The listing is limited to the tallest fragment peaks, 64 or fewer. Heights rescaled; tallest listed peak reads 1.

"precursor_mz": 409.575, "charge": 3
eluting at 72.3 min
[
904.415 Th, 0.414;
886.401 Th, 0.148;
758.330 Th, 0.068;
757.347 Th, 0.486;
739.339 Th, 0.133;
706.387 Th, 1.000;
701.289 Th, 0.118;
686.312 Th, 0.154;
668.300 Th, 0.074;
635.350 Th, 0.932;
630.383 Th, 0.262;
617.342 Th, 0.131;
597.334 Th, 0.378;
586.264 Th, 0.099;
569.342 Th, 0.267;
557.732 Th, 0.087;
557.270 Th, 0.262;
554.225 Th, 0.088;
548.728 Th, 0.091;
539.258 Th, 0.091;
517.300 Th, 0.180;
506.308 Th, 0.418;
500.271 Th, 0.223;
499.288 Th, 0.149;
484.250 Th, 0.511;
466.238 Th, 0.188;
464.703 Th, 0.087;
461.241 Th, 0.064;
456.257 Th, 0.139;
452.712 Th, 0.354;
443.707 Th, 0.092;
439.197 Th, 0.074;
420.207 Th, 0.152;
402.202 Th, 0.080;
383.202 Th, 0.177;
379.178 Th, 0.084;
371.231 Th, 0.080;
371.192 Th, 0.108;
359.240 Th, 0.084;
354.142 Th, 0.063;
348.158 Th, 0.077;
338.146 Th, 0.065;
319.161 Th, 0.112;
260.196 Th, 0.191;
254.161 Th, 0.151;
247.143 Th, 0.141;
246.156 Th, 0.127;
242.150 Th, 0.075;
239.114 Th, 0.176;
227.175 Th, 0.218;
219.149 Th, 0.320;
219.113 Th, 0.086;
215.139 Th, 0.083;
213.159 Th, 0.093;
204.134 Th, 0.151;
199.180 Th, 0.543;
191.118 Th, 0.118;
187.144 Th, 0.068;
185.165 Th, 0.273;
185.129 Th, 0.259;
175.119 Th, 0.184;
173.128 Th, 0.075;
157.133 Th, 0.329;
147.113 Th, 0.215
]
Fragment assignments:
- y_1+ +K, 147.113
- y_2+ +I, 260.196
- y_4+ +QE, 517.300
- y_5+ +L, 630.383
- b_2+ +RP, 254.161
- b_3+ +E, 383.202
- b_4+ +T, 484.250
- b_5+ +L, 597.334
- y_3-H2O+, 371.231
- y_4-H2O+, 499.288
- y_4-NH3+, 500.271
- b_4-H2O+, 466.238
- a_4+, 456.257
- a_5+, 569.342
- int LQE, 371.192
Proposed sequence: RPETLLQEIK
Estimated probability: 99%
Lower-ranked matches: none found
Modified residues: none
Matched intensity: 25%
Order not fixed by the main ion series: R1-P2, Q7-E8
Probable second peptide in the scan: IAEFIAR, charge 2, m/z 410.24; its peaks: y_1+ 175.119, b_2+ 185.129, y_2+ 246.156, y_3+ 359.240, b_4+ 461.241, y_4+ 506.308, y_5+ 635.350, y_6+ 706.387

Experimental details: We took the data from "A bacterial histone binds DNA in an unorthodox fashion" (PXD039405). Conditions of this sample: organism: Bdellovibrio bacteriovorus; material: cells; extract: whole cell extract; method: Q Exactive, HCD, 120 min gradient. Peptides were produced with trypsin as the protease. The fragmentation method was HCD.